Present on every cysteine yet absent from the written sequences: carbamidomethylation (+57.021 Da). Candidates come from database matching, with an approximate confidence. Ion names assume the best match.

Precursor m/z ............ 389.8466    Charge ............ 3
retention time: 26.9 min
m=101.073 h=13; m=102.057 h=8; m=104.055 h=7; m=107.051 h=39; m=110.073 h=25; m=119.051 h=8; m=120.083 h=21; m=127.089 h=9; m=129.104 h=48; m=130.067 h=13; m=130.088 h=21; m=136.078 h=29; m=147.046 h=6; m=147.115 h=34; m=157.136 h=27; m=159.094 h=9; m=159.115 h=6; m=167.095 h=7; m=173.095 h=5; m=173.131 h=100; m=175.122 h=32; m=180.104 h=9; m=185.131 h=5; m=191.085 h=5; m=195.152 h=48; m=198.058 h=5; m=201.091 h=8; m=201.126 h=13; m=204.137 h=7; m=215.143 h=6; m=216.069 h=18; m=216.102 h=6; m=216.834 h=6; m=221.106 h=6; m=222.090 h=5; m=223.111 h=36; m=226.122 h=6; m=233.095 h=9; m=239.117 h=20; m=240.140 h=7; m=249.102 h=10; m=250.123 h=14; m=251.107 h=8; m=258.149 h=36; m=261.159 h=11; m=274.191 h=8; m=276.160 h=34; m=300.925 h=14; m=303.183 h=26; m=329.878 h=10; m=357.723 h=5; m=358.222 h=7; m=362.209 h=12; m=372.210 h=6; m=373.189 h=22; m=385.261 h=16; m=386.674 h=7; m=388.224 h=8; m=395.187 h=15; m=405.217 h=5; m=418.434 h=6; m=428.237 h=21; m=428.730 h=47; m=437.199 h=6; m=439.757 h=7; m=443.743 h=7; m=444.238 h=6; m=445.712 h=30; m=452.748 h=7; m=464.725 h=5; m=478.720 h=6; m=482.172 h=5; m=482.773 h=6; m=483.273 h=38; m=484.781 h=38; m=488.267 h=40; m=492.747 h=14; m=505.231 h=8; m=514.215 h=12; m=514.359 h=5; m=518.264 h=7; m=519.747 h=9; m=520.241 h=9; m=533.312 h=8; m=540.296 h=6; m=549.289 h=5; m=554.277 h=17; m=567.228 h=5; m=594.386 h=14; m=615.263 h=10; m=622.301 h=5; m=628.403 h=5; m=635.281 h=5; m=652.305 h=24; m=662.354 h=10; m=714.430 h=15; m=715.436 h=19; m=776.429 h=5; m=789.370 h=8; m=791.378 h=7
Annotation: 147.115 -> y1 +K | 276.160 -> y2 +E | 505.231 -> y4 +ND | 652.305 -> y5 +F | 789.370 -> y6 +H | 395.187 -> y6^2 | 445.712 -> y7^2 +T | 129.104 -> y1-18 | 130.088 -> y1-17 | 258.149 -> y2-18 | 635.281 -> y5-17 | 386.674 -> y6-17^2 | 437.199 -> y7-17^2 | 250.123 -> a2 | 514.215 -> int(HFND) | 102.057 -> immonium E | 110.073 -> immonium H | 120.083 -> immonium F | 136.078 -> immonium Y
Top hit: NYTHFNDEK [0.99]
Chemical formula: C51H70N14O18
Calculated monoisotopic mass: 1166.4993 Da
Precursor mass error: +16.0 ppm
Explained intensity: 26%
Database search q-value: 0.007
Protein match: ABC transporter ATP-binding protein (BTBSAS_40018, A0A1D2K9G5)
Location: 99-107
Organism: Brochothrix thermosphacta
Stretches of unproven order: N1-Y2, N6-D7

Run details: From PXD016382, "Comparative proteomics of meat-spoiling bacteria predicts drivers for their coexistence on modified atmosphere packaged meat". Experimental condition: material: bacterial cells; medium: meat simulation medium; time: exponential growth phase. The proteins were cleaved with trypsin. For these measurements the instrument was Q Exactive HF-X and fragmentation was done by HCD.